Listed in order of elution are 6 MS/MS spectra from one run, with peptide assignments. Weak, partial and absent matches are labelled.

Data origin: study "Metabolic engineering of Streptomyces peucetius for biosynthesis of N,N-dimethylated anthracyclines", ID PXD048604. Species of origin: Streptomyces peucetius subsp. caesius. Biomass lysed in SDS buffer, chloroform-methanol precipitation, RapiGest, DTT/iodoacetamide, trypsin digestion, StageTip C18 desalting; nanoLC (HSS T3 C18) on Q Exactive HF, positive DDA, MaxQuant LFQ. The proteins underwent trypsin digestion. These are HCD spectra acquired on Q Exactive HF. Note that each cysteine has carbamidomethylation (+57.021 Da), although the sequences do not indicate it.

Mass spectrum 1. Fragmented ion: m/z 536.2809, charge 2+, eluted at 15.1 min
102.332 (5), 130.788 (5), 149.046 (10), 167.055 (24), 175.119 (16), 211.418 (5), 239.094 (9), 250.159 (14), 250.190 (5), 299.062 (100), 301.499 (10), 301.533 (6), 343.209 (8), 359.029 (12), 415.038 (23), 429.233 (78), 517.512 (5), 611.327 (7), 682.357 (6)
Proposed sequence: none found

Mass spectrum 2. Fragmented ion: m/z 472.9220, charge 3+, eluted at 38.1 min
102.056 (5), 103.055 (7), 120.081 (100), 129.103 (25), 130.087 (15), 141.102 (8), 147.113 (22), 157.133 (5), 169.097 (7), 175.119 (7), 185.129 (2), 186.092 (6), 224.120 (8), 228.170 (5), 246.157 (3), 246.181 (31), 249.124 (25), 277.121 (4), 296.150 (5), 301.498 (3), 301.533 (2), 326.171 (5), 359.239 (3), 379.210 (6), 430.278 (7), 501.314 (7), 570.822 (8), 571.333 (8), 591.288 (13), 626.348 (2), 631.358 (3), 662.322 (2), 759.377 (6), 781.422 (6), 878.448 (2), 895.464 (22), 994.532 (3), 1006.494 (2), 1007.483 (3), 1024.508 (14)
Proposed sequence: unassigned

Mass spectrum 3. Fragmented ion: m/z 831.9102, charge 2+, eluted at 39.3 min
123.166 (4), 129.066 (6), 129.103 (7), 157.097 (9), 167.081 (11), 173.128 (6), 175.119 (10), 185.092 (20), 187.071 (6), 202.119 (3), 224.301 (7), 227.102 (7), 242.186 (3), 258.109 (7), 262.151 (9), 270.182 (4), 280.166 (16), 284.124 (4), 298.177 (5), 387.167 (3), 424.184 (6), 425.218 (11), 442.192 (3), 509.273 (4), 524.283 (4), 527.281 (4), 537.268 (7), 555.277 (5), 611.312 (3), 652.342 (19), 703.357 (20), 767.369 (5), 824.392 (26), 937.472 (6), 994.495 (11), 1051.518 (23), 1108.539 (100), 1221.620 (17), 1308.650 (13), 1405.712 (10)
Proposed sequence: unidentified

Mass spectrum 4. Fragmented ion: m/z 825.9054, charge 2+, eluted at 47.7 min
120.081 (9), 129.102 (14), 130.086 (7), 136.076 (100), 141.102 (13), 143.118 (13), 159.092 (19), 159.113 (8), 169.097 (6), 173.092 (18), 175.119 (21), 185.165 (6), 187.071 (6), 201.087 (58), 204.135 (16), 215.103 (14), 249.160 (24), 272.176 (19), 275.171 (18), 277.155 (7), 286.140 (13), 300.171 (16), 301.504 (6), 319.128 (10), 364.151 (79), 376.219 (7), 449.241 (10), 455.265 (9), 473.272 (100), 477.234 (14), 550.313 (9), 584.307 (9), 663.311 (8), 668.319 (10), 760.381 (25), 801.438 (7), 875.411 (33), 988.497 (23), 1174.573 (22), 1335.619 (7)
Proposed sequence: unidentified

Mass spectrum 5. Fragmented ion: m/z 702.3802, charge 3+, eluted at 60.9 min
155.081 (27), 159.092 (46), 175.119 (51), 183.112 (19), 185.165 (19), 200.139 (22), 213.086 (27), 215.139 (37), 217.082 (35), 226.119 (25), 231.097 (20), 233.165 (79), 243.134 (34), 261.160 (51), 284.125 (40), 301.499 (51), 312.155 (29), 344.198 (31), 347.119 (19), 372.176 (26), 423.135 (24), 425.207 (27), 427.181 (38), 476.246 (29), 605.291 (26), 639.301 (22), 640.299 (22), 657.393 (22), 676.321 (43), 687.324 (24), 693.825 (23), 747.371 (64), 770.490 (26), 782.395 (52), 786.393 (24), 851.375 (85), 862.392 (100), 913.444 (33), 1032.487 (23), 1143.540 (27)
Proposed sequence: none found

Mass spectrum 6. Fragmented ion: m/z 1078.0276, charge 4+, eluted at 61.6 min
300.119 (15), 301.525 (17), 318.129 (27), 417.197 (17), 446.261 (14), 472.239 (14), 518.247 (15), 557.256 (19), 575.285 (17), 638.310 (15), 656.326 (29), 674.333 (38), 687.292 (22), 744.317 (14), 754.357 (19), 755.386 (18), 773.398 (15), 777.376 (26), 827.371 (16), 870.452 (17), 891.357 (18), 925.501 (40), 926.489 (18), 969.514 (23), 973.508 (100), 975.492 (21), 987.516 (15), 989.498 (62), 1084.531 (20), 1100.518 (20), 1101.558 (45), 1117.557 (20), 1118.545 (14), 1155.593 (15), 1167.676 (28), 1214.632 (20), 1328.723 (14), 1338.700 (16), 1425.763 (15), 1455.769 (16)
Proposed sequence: no peptide assigned